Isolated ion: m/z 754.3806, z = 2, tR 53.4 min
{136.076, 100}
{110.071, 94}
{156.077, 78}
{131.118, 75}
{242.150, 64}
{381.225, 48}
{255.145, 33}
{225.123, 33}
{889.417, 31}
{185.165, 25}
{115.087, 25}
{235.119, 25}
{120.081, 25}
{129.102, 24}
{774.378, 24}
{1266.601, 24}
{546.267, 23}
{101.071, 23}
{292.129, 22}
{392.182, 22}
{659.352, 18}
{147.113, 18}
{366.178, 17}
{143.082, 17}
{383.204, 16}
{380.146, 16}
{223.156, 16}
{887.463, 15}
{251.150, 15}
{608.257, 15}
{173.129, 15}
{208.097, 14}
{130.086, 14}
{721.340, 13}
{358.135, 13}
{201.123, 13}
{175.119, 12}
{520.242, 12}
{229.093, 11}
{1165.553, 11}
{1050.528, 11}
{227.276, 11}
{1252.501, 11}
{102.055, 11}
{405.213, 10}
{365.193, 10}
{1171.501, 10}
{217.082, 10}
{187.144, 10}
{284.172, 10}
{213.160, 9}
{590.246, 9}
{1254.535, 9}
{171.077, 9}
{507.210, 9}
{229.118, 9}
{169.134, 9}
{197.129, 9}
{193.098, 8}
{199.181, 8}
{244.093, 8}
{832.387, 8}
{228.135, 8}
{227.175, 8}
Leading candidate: LQTDYLDLYQVH
How sure: 0.90
PTMs: none | Chemical formula: C69H102N16O22 | Observed mass: 1506.747 Da | Residues whose order the peaks leave open: L1-Q2
Annotation: immonium Y (136.08), immonium H (110.07), y1 (156.08), b2 (242.15), y2 (255.15), b2-NH3 (225.12), y6 (774.38), y10 (1266.60), y4 (546.27), immonium Q (101.07), int YQ (292.13), int DYL (392.18), y5 (659.35), y3-NH3 (366.18), y3 (383.20), int TDY (380.15), y7 (887.46), int LD-CO (201.12), int DLYQ (520.24), y9 (1165.55), y8 (1050.53), int LYQ (405.21), y3-H2O (365.19), int TD (217.08), int DYLD (507.21), int LD (229.12), int QV (228.14)

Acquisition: Proteins were proteolysed with trypsin. Fragmentation was done with HCD.